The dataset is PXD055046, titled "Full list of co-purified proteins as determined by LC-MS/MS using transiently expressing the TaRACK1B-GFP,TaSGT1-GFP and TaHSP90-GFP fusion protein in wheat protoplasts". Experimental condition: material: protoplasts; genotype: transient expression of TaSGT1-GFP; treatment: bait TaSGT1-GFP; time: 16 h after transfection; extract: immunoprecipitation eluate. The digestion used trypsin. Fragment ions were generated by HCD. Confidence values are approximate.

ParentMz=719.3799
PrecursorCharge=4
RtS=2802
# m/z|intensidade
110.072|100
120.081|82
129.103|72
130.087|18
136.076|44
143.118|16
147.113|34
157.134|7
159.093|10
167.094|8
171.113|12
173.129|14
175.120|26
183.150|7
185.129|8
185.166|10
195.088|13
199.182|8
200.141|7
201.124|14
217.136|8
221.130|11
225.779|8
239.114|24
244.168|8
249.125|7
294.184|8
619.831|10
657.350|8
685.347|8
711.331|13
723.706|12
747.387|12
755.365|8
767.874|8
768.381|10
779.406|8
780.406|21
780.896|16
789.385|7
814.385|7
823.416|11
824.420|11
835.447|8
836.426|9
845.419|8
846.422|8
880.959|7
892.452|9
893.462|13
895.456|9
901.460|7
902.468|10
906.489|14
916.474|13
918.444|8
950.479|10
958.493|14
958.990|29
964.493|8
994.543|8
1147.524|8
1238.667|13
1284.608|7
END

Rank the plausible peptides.
  GDSLREPYTAGHHILLAHAEAVELFK [99%]

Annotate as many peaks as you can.
110.072 [immonium H]; 120.081 [immonium F]; 129.103 [y(1)-H2O]; 130.087 [y(1)-NH3]; 136.076 [immonium Y]; 143.118 [internal-AV-CO]; 147.113 [y(1)]; 157.134 [internal-LA-CO]; 167.094 [internal-GH-CO]; 171.113 [internal-AV]; 173.129 [internal-SL-CO]; 185.129 [internal-LA]; 195.088 [internal-GH]; 201.124 [internal-SL]; 294.184 [y(2)]; 711.331 [b(13) 2+]; 723.706 [b(20) 3+]; 747.387 [b(21) 3+]; 755.365 [b(7)]; 767.874 [b(14) 2+]; 768.381 [b(14) 2+ isotope]; 780.406 [b(22) 3+]; 823.416 [b(23) 3+]; 824.420 [b(15) 2+]; 835.447 [y(7)]; 880.959 [b(16) 2+]; 906.489 [y(8)]; 916.474 [b(17) 2+]; 918.444 [b(8)]; 1147.524 [b(11)]; 1284.608 [b(12)]

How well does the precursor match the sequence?
+2.8 ppm, based on a calculated m/z of 719.3779.

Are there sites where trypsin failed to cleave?
1 skipped, after R5.

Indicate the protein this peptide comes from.
4-hydroxy-7-methoxy-3-oxo-3,4-dihydro-2H-1,4-benzoxazin-2-yl glucoside beta-D-glucosidase 1a, chloroplastic (GLU1A, Q1XIR9), residues 270 to 295 (other genes whose proteins hold it: 6).